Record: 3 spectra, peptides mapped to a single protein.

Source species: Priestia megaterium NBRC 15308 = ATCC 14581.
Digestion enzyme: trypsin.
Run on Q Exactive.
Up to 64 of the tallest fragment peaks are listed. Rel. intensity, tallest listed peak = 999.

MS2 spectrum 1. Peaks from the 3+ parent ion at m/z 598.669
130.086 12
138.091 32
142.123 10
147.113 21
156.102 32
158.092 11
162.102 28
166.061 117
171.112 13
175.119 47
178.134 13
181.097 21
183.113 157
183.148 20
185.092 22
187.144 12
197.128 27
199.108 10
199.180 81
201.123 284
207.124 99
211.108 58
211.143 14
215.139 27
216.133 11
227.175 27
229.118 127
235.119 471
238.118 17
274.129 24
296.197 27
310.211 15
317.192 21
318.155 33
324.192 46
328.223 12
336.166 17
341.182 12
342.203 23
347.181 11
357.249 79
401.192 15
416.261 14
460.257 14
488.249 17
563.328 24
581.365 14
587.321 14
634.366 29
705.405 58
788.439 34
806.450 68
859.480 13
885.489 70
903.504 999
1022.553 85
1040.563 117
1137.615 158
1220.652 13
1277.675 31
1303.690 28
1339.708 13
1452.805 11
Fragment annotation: 175.119: y1 | 317.192: y3 | 416.261: y4 | 563.328: y5 | 634.366: y6 | 705.405: y7 | 806.450: y8 | 903.504: y9 | 1040.563: y10 | 1137.615: y11 | 1339.708: y13 | 1452.805: y14 | 229.118: b2 | 342.203: b3 | 158.092: y1-NH3 | 788.439: y8-H2O | 885.489: y9-H2O | 1022.553: y10-H2O | 1220.652: y12-H2O | 211.108: b2-H2O | 324.192: b3-H2O | 201.123: a2 | 171.112: int VA | 181.097: int TP-H2O | 187.144: int IT-CO | 197.128: int IT-H2O | 199.108: int TP | 199.180: int II-CO | 207.124: int PH-CO | 215.139: int IT | 227.175: int II | 235.119: int PH | 310.211: int IIT-H2O | 318.155: int TPH-H2O | 328.223: int IIT | 336.166: int TPH | 341.182: int PTAA | 488.249: int PTAAF | 587.321: int PTAAFV
Sequences that fit: {"EVIITTPHPTAAFVAAR": "very strong, 99%"}

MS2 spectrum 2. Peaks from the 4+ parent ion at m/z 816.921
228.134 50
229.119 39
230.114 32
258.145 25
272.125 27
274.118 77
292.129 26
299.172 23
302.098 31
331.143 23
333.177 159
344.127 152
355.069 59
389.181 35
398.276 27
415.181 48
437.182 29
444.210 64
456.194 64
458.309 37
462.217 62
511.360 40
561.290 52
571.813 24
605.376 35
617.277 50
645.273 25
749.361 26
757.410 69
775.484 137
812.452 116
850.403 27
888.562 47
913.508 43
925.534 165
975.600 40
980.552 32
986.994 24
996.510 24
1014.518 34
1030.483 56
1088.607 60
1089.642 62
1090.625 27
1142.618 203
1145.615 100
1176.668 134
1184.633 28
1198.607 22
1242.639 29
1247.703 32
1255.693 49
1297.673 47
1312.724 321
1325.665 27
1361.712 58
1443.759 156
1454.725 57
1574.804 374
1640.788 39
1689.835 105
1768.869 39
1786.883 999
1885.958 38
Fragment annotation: 333.177: y3 | 462.217: y4 | 561.290: y5 | 757.410: y7 | 913.508: y8 | 1142.618: y10 | 571.813: y10++ | 1255.693: y11 | 1312.724: y12 | 1443.759: y13 | 1574.804: y14 | 1689.835: y15 | 1786.883: y16 | 1885.958: y17 | 986.994: y18++ | 398.276: b4 | 511.360: b5 | 812.452: b8 | 925.534: b9 | 1088.607: b10 | 1145.615: b11 | 258.145: y2-H2O | 444.210: y4-H2O | 1768.869: y16-H2O | 1361.712: b13-H2O | 229.119: int ID | 230.114: int TQ | 274.118: int GFS-H2O | 292.129: int GFS | 302.098: int DAD | 344.127: int PDM | 415.181: int IDAD | 645.273: int PDMMGI
Sequences that fit: {"KVGLIDADIYGFSVPDMMGITQRPVVEGEK": "very strong, 99%"}
Likely co-fragmented peptide: AEANASNSIGLFGLLR (2+), giving 272.125: b3 | 458.309: y4 | 605.376: y5 | 775.484: y7 | 888.562: y8 | 975.600: y9 | 1089.642: y10 | 1176.668: y11 | 1247.703: y12

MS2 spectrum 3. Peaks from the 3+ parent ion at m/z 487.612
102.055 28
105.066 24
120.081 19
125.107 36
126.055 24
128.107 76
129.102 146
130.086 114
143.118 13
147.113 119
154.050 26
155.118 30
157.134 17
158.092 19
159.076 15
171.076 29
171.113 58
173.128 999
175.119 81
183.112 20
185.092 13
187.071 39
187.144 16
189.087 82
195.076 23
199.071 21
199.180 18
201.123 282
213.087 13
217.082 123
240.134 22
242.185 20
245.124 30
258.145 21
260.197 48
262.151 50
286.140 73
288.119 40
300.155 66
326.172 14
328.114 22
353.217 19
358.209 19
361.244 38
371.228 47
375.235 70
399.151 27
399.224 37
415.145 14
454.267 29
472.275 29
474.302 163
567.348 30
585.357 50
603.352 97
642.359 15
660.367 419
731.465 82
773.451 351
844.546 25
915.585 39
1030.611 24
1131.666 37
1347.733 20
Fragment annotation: 147.113: y1 | 260.197: y2 | 361.244: y3 | 731.465: y6 | 844.546: y7 | 915.585: y8 | 1030.611: y9 | 1131.666: y10 | 1347.733: y12 | 201.123: b2 | 129.102: y1-H2O | 130.086: y1-NH3 | 242.185: y2-H2O | 585.357: y5-H2O | 183.112: b2-H2O | 173.128: a2 | 159.076: int DA-CO | 187.071: int DA | 189.087: int SE-CO | 199.071: int SE-H2O | 217.082: int SE | 240.134: int KE-H2O | 258.145: int KE | 288.119: int TDA | 300.155: int DAI | 472.275: int KEIT | 102.055: E immonium
Sequences that fit: {"LSETDAIKEITIK": "very strong, 99%"}
Likely co-fragmented peptide: SIIGEVISR (2+), giving 175.119: y1 | 262.151: y2 | 371.228: b4 | 375.235: y3 | 474.302: y4 | 660.367: y6 | 773.451: y7

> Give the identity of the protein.
Iron-sulfur cluster carrier protein (BG04_2446, A0A0B6AK71).

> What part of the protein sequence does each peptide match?
LSETDAIKEITIK (23-35), KVGLIDADIYGFSVPDMMGITQRPVVEGEK (137-166), EVIITTPHPTAAFVAAR (240-256).

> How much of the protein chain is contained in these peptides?
60 of 357 residues (17%).